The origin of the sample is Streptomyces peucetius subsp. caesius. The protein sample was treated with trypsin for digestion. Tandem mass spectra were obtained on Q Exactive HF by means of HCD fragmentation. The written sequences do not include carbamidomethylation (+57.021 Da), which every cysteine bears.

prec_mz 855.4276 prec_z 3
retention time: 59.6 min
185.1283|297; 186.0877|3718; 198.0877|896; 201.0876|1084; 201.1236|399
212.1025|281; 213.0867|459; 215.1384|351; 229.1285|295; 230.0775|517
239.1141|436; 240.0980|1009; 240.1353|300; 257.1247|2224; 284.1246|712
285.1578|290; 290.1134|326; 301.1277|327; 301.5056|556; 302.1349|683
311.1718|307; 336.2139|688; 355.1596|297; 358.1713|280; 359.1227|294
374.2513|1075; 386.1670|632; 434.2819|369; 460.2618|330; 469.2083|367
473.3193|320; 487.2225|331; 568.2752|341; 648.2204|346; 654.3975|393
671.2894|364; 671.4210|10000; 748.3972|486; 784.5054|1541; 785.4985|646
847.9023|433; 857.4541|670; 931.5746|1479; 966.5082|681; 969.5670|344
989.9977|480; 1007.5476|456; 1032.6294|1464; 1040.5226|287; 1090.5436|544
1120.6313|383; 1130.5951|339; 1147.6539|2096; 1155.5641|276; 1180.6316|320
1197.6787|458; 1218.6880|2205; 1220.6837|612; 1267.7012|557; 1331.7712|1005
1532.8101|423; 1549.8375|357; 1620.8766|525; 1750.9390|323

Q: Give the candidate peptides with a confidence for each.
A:
1. NAAETVNDEAW[Dioxidation]LADTFIPTVAKR, probability 90%

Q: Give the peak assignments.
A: 671.4210 (y6), 186.0877 (b2), 257.1247 (b3), 1218.6880 (y11), 1147.6539 (y10), 784.5054 (y7), 931.5746 (y8), 1032.6294 (y9), 201.0876 (int. AE), 374.2513 (y3), 240.0980 (b3-NH3), 1331.7712 (y12), 284.1246 (int. AET-H2O), 336.2139 (y6²⁺), 302.1349 (int. AET), 386.1670 (b4), 1620.8766 (y14), 230.0775 (int. ND), 989.9977 (y17²⁺), 239.1141 (b3-H2O), 1532.8101 (y13-NH3), 201.1236 (int. TV), 654.3975 (y6-NH3), 469.2083 (b5-H2O), 1549.8375 (y13), 568.2752 (b6-H2O), 290.1134 (int. AW[Dioxidation]), 473.3193 (y4), 185.1283 (int. LA), 229.1285 (a3), 359.1227 (int. NDE), 358.1713 (a4)

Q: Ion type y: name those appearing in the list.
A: y3, y4, y6, y7, y8, y9, y10, y11, y12, y13, y14 and y17.

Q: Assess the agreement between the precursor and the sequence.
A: The error is +2.2 ppm relative to the theoretical m/z of 855.4258.

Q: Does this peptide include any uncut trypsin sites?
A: Total missed: 1 (after K22).

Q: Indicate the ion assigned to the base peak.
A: m/z: 671.4210 | Ion: y6 | Description: the last 6 residues (PTVAKR), charge 1+